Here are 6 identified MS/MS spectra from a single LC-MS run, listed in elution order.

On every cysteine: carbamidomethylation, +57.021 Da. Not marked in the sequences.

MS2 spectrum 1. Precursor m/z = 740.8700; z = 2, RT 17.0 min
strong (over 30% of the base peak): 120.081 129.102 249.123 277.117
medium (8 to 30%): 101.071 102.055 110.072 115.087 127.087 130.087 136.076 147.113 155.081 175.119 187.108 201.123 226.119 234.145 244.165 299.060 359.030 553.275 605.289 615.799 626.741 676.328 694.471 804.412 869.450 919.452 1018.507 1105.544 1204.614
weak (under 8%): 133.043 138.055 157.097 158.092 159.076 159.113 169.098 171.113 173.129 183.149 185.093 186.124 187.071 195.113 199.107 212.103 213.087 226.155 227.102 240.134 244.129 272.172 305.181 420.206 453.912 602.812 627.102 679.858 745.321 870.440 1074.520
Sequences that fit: {"FEVSVDKAQGDASK": "99%"}
PTMs: none
Elemental formula: C63H101N17O24
Error: +3.3 ppm
Ion assignments: y1 at 147.113, y2 at 234.145, y3 at 305.181, y4 at 420.206, y6 at 605.289, y7 at 676.328, y8 at 804.412, y9 at 919.452, y10 at 1018.507, y11 at 1105.544, y11^2+ at 553.275, y12 at 1204.614, y12^2+ at 602.812, b2 at 277.117, y1-H2O at 129.102, y1-NH3 at 130.087, a2 at 249.123, imm Q at 101.071, imm E at 102.055, imm F at 120.081

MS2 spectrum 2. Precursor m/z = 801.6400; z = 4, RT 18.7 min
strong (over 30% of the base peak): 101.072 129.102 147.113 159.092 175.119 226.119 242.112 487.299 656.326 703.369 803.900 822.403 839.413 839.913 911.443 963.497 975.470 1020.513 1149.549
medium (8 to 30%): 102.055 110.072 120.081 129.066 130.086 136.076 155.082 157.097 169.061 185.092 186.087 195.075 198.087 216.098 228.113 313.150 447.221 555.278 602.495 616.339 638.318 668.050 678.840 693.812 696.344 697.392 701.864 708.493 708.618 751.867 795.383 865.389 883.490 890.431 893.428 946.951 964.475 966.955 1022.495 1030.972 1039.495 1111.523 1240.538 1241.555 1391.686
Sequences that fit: {"SPGALETPSAAGSQGNTASQGKEGPYSEPSKRG": "90%"}
PTMs: none
Elemental formula: C132H211N41O52
Error: +5.7 ppm
Ion assignments: y9 at 1020.513, y13 at 1391.686, y13^2+ at 696.344, y15^2+ at 803.900, y16^2+ at 839.413, y18^2+ at 946.951, y19^2+ at 975.470, y22^2+ at 1111.523, y29^3+ at 964.475, b2 at 185.092, b3 at 242.112, b4 at 313.150, b6 at 555.278, b7 at 656.326, b10 at 911.443, b12 at 1039.495, y14-NH3^2+ at 751.867, y15-NH3^2+ at 795.383, y19-NH3^2+ at 966.955, y20-NH3^2+ at 1030.972, b7-H2O at 638.318, b9-H2O at 822.403, b10-H2O at 893.428, a2 at 157.097, internal GA at 129.066, internal PG at 155.082, internal QG at 186.087, internal SQ-H2O at 198.087, internal SQ at 216.098, internal PGA at 226.119, imm Q at 101.072, imm E at 102.055, imm Y at 136.076, y16^2+ iso1 at 839.913

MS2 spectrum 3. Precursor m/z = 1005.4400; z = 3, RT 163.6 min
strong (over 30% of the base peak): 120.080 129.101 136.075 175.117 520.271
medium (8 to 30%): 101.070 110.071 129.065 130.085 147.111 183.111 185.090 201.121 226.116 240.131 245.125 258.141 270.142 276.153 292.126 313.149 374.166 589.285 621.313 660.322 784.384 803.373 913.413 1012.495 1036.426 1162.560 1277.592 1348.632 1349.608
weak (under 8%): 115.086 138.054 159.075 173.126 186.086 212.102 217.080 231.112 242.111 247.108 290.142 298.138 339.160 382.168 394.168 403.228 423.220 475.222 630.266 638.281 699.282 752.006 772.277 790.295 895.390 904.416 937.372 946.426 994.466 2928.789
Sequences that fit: {"PSGASTECFVTDNADGTYQVEYTPFEK selected as M+1": "85%"}
PTMs: only the fixed ones
Elemental formula: C131H189N31O49S
Ion assignments: y1 at 147.111, y2 at 276.153, y3 at 423.220, y4 at 520.271, y5 at 621.313, y6 at 784.384, y7 at 913.413, y8 at 1012.495, b2 at 185.090, b3 at 242.111, b4 at 313.149, b7 at 630.266, b8 at 790.295, b9 at 937.372, b10 at 1036.426, y1-H2O at 129.101, y1-NH3 at 130.085, y2-H2O at 258.141, y8-H2O at 994.466, b5-H2O at 382.168, b8-H2O at 772.277, internal GA at 129.065, internal AS at 159.075, internal VT-CO at 173.126, internal VT-H2O at 183.111, internal NA at 186.086, internal VT at 201.121, internal TD at 217.080, internal PF at 245.125, internal YQ at 292.126, internal PFE at 374.166, imm Q at 101.070, imm F at 120.080, imm Y at 136.075

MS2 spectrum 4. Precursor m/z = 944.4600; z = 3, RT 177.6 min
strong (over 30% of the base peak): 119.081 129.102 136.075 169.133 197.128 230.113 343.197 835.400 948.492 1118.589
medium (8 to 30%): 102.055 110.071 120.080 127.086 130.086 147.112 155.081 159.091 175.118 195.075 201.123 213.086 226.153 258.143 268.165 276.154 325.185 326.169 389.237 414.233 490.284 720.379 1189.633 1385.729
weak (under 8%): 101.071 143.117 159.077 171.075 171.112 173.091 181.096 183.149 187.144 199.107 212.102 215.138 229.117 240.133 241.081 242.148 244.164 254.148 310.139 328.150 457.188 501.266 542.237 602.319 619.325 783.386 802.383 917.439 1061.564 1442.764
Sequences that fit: {"[+43.0058]-QLASWSDPTEETGPVAGILDTETLEK selected as M+1": "90%"}
PTMs: carbamylation on the N-terminus
Elemental formula: C122H192N30O47
Ion assignments: y1 at 147.112, y2 at 276.154, y3 at 389.237, y4 at 490.284, y5 at 619.325, y6 at 720.379, y7 at 835.400, y8 at 948.492, y9 at 1061.564, y10 at 1118.589, y11 at 1189.633, y13 at 1385.729, y14 at 1442.764, y1-H2O at 129.102, y1-NH3 at 130.086, y2-H2O at 258.143, internal AGI at 242.148, internal GPV at 254.148, internal PVA at 268.165, internal PTE-H2O at 310.139, internal GPVA at 325.185, internal PTE at 328.150, internal PTEE at 457.188, imm Q at 101.071, imm E at 102.055, imm W at 159.091

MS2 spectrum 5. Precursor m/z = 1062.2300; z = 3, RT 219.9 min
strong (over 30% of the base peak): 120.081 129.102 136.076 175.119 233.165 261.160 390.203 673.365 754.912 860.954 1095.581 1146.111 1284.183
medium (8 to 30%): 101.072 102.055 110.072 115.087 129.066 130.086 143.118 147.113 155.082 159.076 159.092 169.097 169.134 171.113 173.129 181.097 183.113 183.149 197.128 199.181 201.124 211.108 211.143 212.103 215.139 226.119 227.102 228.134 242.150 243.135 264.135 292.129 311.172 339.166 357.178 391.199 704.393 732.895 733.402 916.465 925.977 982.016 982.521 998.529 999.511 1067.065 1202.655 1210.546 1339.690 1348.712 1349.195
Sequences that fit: {"FLEVQYLTGGLIEPDTPGRVPLDEALQRG selected as M+1": "90%"}
PTMs: none
Elemental formula: C143H227N37O45
Ion assignments: y6 at 673.365, y9 at 998.529, y13^2+ at 704.393, y14^2+ at 754.912, y16^2+ at 860.954, y18^2+ at 982.016, y20^2+ at 1067.065, y21^2+ at 1095.581, y22^2+ at 1146.111, y23^2+ at 1202.655, y24^2+ at 1284.183, b2 at 261.160, b3 at 390.203, y17-H2O^2+ at 916.465, y25-NH3^2+ at 1339.690, a2 at 233.165, internal GL-CO at 143.118, internal PG at 155.082, internal TG at 159.076, internal VP-CO at 169.134, internal GL at 171.113, internal PL-CO at 183.149, internal VP at 197.128, internal PL at 211.143, internal LT at 215.139, internal EP at 227.102, internal VQ at 228.134, internal LQ at 242.150, internal LE at 243.135, internal QY-CO at 264.135, internal QY at 292.129, internal EVQ-H2O at 339.166, internal EVQ at 357.178, internal VQY at 391.199, imm Q at 101.072, imm E at 102.055, imm F at 120.081, imm Y at 136.076, y18^2+ iso1 at 982.521

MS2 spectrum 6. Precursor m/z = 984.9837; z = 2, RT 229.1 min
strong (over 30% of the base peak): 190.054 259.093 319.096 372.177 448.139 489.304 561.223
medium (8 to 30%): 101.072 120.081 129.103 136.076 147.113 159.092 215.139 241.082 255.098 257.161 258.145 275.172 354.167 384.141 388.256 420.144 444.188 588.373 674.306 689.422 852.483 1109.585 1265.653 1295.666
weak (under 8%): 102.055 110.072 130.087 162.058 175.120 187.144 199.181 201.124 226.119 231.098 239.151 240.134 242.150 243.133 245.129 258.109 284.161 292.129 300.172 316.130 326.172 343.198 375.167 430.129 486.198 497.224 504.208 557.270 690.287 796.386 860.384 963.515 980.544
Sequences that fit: {"[+42.0106]-M[+15.9949]EELIWEQYTVTLQK": "99%"}
PTMs: acetylation on the N-terminus and oxidation on M1
Elemental formula: C89H137N19O29S
Error: -1.1 ppm
Ion assignments: y1 at 147.113, y2 at 275.172, y3 at 388.256, y4 at 489.304, y5 at 588.373, y6 at 689.422, y7 at 852.483, y8 at 980.544, y9 at 1109.585, y10 at 1295.666, b1 at 190.054, b2 at 319.096, b3 at 448.139, b4 at 561.223, b5 at 674.306, b6 at 860.384, y1-H2O at 129.103, y1-NH3 at 130.087, y2-H2O at 257.161, y2-NH3 at 258.145, y8-NH3 at 963.515, b2-CH4SO at 255.098, b3-CH4SO at 384.141, b3-H2O at 430.129, b4-CH4SO at 497.224, b6-CH4SO at 796.386, a1 at 162.058, a3 at 420.144, internal TL-CO at 187.144, internal TV at 201.124, internal TL at 215.139, internal EE-CO at 231.098, internal EE-H2O at 241.082, internal LQ at 242.150, internal EL at 243.133, internal EQ at 258.109, internal EE at 259.093, internal QY at 292.129, internal IW at 300.172, internal WE at 316.130, internal TLQ at 343.198, internal EEL-H2O at 354.167, internal EEL at 372.177, internal WEQ at 444.188, internal IWEQ at 557.270, imm Q at 101.072, imm E at 102.055, imm Y at 136.076, imm W at 159.092

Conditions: Species: Homo sapiens. The sample: strain: HUVEC (primary human umbilical vein endothelial cells); material: endothelial cells; treatment: interleukin 1-beta; extract: nuclear protein fraction; method: label-free DDA, Q Exactive. How were the ions fragmented? By HCD.